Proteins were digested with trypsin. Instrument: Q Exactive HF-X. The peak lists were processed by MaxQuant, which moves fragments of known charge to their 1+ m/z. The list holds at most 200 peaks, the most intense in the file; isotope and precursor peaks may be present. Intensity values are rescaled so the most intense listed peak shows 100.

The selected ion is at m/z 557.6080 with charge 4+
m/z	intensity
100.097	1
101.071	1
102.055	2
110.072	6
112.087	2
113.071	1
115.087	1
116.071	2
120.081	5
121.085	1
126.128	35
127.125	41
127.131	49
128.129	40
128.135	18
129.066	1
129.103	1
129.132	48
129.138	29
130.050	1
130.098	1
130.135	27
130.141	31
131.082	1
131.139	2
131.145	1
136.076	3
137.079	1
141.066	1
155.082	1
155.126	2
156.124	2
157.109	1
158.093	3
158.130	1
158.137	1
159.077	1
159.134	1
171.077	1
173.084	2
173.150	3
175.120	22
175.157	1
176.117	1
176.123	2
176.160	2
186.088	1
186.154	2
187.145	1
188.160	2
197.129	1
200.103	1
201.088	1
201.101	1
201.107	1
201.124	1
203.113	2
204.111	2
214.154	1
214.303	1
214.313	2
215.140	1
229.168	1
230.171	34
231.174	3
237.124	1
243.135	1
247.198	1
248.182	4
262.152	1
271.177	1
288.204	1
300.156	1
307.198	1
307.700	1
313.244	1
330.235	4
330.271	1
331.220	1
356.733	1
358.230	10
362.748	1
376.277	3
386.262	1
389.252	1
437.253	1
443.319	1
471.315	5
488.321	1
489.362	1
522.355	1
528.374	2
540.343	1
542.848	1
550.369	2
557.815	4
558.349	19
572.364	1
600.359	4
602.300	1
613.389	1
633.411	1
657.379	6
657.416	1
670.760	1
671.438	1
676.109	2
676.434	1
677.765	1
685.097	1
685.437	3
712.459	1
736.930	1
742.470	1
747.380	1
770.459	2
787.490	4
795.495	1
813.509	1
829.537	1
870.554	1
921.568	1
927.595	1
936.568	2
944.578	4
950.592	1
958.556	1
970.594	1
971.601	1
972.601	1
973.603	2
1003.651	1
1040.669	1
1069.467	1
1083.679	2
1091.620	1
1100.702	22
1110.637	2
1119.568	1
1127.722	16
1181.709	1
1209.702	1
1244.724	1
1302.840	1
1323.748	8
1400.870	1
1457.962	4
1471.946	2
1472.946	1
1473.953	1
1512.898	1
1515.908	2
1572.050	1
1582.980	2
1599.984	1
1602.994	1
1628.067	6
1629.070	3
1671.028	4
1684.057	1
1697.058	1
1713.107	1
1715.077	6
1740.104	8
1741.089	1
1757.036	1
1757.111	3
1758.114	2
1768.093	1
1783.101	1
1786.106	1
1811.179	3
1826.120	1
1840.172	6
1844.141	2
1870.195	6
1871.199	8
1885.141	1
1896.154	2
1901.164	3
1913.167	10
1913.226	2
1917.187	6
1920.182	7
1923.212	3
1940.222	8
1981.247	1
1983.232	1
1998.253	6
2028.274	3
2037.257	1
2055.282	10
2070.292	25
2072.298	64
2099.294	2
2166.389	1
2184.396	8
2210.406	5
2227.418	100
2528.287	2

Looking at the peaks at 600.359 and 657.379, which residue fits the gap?
Between the peaks lies a gap of 57.020, matching glycine (G), for which the residue mass is 57.021.

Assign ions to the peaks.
{"175.120": "y1 +R", "288.204": "y2 +I", "389.252": "y3 +T", "488.321": "y4 +V", "1003.651": "y7 +GTK(tmt)", "1100.702": "y8 +P", "1457.962": "y9 +K(tmt)", "1628.067": "y11 +GL", "1757.111": "y12 +E", "1870.195": "y13 +L", "358.230": "b1 +(tmt)-Q", "471.315": "b2 +L", "600.359": "b3 +E", "657.379": "b4 +G", "770.459": "b5 +L", "1127.722": "b6 +K(tmt)", "1740.104": "b10", "870.554": "b10++", "1940.222": "b12 +VT", "157.109": "y1-H2O", "158.093": "y1-NH3", "271.177": "y2-NH3", "1083.679": "y8-NH3", "330.235": "a1", "443.319": "a2", "572.364": "a3", "742.470": "a5", "2227.418": "p", "300.156": "internal-LEG", "528.374": "internal-GLK(tmt)", "613.389": "internal-K(tmt)PGT", "657.416": "internal-EGLK(tmt)", "712.459": "internal-PGTK(tmt)V", "813.509": "internal-PGTK(tmt)VT", "101.071": "imm Q", "102.055": "imm E", "112.087": "imm R-NH3", "230.171": "cleaved tag", "126.128": "reporter ion", "127.125": "reporter ion", "127.131": "reporter ion", "128.129": "reporter ion", "128.135": "reporter ion", "129.132": "reporter ion", "129.138": "reporter ion", "130.135": "reporter ion", "130.141": "reporter ion", "131.139": "reporter ion", "131.145": "reporter ion", "176.123": "y1 M+1", "231.174": "cleaved tag M+1", "1629.070": "y11 M+1", "1758.114": "y12 M+1", "1871.199": "y13 M+1"}

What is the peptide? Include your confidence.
{"(tmt)-QLEGLK(tmt)PGTK(tmt)VTIR": "firm"}